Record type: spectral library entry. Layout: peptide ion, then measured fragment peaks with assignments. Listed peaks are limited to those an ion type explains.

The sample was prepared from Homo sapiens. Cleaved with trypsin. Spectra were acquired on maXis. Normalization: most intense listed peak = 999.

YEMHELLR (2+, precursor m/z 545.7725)
265.12	80	a2
334.20	104	y5++
401.28	134	y3
455.23	45	y7-H2O++
530.33	356	y4
533.22	61	a4
537.26	78	p-NH3++
561.22	34	b4
667.39	314	y5
798.43	506	y6
927.47	82	y7
1090.54	999	p
Reliability: near certain, 99%